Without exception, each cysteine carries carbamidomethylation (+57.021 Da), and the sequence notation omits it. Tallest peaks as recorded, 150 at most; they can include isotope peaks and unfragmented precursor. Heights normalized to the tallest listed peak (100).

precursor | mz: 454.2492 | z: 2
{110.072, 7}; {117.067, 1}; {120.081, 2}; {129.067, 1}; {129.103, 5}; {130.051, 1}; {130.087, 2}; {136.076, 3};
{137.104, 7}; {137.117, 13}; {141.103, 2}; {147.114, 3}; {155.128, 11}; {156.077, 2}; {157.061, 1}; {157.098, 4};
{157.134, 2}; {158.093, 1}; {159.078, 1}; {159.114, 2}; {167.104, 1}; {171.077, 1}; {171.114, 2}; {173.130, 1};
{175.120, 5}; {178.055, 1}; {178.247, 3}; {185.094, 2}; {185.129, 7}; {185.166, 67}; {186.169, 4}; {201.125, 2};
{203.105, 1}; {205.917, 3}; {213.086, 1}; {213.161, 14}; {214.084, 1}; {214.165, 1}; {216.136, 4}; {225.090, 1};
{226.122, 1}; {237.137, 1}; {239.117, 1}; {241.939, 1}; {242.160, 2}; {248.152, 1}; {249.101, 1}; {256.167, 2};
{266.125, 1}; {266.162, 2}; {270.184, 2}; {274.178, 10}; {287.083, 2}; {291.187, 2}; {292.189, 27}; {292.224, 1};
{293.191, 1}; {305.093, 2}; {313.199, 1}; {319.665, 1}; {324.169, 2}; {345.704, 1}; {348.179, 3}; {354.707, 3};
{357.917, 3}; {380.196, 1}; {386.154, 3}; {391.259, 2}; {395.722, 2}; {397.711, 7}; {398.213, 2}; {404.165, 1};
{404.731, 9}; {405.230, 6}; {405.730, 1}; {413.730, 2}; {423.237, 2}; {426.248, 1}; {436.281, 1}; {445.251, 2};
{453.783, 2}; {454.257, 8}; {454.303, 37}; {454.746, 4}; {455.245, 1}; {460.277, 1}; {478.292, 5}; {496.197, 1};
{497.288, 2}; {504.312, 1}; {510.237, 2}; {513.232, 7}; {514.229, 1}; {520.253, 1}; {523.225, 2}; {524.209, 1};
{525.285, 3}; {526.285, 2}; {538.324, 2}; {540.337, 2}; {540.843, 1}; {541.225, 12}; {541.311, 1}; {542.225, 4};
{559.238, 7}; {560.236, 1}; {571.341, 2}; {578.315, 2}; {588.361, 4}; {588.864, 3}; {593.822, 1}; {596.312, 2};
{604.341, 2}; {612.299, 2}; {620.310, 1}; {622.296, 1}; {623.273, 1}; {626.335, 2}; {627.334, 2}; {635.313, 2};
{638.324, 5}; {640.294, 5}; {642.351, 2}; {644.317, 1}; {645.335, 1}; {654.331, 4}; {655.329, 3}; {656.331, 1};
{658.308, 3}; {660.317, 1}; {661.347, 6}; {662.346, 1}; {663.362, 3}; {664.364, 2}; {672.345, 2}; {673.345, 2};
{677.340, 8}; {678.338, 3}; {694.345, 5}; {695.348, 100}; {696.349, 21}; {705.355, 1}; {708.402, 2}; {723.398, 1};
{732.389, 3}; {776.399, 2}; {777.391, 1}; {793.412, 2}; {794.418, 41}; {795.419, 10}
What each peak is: 155.13 (y1+ +K[Label:13C(6)15N(2)]); 292.19 (y2+ +H); 391.26 (y3+ +V); 478.29 (y4+ +S); 638.32 (y5+ +C); 319.67 (y5++); 695.35 (y6+ +G); 348.18 (y6++); 794.42 (y7+ +V); 397.71 (y7++); 213.16 (b2+ +IV); 270.18 (b3+ +G); 137.12 (y1-H2O+); 274.18 (y2-H2O+); 460.28 (y4-H2O+); 620.31 (y5-H2O+); 677.34 (y6-H2O+); 776.40 (y7-H2O+); 777.39 (y7-NH3+); 185.17 (a2+); 445.25 (p-H2O++); 454.26 (p++); 129.10 (int. VG-CO); 157.10 (int. VG); 237.14 (int. VH); 287.08 (int. GCS-H2O); 305.09 (int. GCS); 324.17 (int. SVH); 404.17 (int. VGCS); 110.07 (Imm-H); 186.17 (a2+ iso1); 214.17 (b2+ iso1); 293.19 (y2+ iso1); 398.21 (y7++ iso1); 678.34 (y6-H2O+ iso1); 696.35 (y6+ iso1); 795.42 (y7+ iso1)
Peptide call: IVGCSVHK[Label:13C(6)15N(2)] [confident, 99%]
Mods: a heavy SILAC label on K8
Chemical formula: C32[13C]6H66N10[15N]2O11S
Matched intensity: 57%
Residues the ladder does not order: none

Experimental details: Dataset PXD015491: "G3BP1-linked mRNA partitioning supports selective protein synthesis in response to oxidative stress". Sampled organism(s): Homo sapiens. The study asks how the stress granule nucleator G3BP1 partitions mRNAs and proteins under arsenite-induced oxidative stress in prostate cancer PC-3 cells. For proteomics, APEX proximity labelling compared heavy SILAC cells expressing APEX-G3BP1 with light SILAC cells expressing empty APEX vector, with or without arsenite. Biotinylated proteins were pulled down with streptavidin and the light and heavy samples were mixed per run. Experimental condition: strain: PC-3; material: cells; extract: streptavidin pull-down of APEX-biotinylated proteins; silac mix: light empty-vector APEX control and heavy APEX-G3BP1. Digestion protease: trypsin. The spectra come from Orbitrap Fusion Lumos, and fragmentation was by HCD.